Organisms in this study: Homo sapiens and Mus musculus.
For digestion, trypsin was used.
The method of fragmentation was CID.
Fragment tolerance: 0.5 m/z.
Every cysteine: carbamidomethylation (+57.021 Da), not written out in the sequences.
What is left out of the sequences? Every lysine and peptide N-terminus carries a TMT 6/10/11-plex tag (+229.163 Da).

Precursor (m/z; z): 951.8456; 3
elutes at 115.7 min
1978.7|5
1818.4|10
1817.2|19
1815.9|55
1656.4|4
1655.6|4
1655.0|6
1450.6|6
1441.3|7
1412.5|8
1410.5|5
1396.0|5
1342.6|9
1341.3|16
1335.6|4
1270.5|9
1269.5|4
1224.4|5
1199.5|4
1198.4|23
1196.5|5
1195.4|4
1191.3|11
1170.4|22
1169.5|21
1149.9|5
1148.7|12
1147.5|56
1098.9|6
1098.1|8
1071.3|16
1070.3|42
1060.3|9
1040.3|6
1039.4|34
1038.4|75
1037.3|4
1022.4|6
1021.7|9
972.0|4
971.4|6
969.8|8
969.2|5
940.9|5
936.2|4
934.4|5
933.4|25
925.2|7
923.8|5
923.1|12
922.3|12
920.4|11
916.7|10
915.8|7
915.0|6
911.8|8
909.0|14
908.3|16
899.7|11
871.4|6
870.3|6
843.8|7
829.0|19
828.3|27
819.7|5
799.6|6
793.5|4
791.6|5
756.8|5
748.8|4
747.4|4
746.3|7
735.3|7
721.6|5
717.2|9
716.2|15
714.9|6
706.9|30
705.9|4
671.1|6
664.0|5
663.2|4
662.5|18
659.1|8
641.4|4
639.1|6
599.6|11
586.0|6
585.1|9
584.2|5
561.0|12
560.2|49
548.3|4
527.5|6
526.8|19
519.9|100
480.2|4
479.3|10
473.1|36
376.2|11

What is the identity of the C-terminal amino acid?
It is lysine (K).

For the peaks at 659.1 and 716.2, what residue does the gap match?
A gap of 57.1 fits glycine (G), residue mass 57.0.

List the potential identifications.
SPGLSQATVVTAAGDACPPQGVSPK (99%)

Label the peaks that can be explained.
376.2: y1; 473.1: y2; 560.2: y3; 659.1: y4; 716.2: y5; 1038.4: y8; 519.9: y8 2+; 1198.4: y9; 599.6: y9 2+; 1269.5: y10; 756.8: y13 2+; 584.2: b4; 870.3: b7; 971.4: b8; 1070.3: b9; 1169.5: b10; 1270.5: b11; 1412.5: b13; 706.9: b13 2+; 735.3: b14 2+; 1655.6: b16; 828.3: b16 2+; 1815.9: b17; 908.3: b17 2+; 1098.1: b21 2+; 1147.5: b22 2+; 1191.3: b23 2+; 662.5: b12-H2O 2+; 1060.3: b20-H2O 2+; 933.4: y17-NH3 2+ or y17-H2O 2+; 561.0: y3 isotope; 717.2: y5 isotope; 1039.4: y8 isotope; 1071.3: b9 isotope; 1199.5: y9 isotope

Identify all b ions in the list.
b4, b7, b8, b9, b10, b11, b13, b14, b16, b17, b21, b22 and b23.

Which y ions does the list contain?
y1, y2, y3, y4, y5, y8, y9, y10 and y13.